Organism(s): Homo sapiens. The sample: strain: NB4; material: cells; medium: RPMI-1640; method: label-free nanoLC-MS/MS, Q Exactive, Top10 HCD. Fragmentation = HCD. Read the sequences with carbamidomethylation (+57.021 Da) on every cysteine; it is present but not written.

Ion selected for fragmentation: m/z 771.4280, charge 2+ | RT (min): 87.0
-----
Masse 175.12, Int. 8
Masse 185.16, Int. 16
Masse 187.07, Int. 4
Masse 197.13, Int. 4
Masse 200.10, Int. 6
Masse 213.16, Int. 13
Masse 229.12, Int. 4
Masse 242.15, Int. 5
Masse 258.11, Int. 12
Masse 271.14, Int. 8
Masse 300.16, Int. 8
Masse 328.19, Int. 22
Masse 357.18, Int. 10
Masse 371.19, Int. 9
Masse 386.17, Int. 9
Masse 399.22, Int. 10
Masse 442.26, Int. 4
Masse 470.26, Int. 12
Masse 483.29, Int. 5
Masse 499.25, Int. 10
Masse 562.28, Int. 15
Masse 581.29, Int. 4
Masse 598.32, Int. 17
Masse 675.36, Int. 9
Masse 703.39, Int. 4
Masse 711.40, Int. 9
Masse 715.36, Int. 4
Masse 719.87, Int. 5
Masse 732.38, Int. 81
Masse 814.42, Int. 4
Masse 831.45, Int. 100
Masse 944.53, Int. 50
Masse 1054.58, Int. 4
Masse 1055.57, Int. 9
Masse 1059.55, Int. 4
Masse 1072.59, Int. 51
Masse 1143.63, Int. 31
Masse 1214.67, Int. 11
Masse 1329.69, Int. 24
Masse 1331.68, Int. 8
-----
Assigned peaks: y1 at 175.12 | y4 at 562.28 | y5 at 675.36 | y6 at 732.38 | y7 at 831.45 | y8 at 944.53 | y9 at 1072.59 | y10 at 1143.63 | y11 at 1214.67 | y12 at 1329.69 | b2 at 213.16 | b3 at 328.19 | b4 at 399.22 | b5 at 470.26 | b6 at 598.32 | b7 at 711.40 | y6-NH3 at 715.36 | y7-NH3 at 814.42 | y9-NH3 at 1055.57 | b6-NH3 at 581.29 | a2 at 185.16 | a5 at 442.26 | int DA at 187.07 | int AQ at 200.10 | int LD at 229.12 | int QI at 242.15 | int DAA at 258.11 | int AAQ at 271.14 | int LDA at 300.16 | int LDAA at 371.19 | int DAAQ at 386.17
Candidate: VLDAAQIVGLNCLR
Confidence: 99%
PTMs: only the fixed ones
Share of listed intensity explained: 91%
Source protein: Heat shock protein 105 kDa (HSPH1, Q92598)
Stretches of unproven order: V1-L2, N11-L13